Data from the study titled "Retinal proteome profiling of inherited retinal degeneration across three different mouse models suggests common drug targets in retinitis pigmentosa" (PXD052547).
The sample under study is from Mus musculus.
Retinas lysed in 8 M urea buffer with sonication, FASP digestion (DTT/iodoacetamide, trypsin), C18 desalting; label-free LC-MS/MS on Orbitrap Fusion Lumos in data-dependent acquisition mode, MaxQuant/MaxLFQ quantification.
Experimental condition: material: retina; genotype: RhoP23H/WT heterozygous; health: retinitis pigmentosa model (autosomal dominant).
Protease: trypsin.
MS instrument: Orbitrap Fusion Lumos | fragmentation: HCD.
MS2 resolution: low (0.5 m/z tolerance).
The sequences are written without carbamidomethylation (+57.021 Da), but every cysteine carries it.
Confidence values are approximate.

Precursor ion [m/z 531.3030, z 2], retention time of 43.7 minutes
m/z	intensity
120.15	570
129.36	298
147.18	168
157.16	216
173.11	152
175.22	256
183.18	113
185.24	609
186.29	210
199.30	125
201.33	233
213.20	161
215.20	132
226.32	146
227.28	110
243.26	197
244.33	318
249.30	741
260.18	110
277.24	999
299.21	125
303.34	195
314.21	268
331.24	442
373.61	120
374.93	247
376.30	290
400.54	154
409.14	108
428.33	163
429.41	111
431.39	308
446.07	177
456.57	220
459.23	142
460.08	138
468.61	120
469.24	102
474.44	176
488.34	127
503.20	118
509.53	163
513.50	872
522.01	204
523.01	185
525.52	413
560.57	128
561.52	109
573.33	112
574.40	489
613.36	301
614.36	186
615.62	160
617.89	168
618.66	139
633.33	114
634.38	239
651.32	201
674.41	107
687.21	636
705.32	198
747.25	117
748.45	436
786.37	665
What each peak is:
147.18 → y1+
157.16 → a2+
185.24 → b2+
243.26 → y2-NH3+
260.18 → y2+
314.21 → b3+
374.93 → y6++
431.39 → y3+
488.34 → y4+
574.40 → b5+
613.36 → b6-H2O+
651.32 → y5+
748.45 → y6+
Interpretation: LAEPYGK(carb)IK (good)
Modifications: carbamylation on K7 | Theoretical neutral mass: 1060.5917 Da | Share of listed intensity explained: 23% | Observed mass: 1060.591 Da | Order not fixed by the main ion series: L1-A2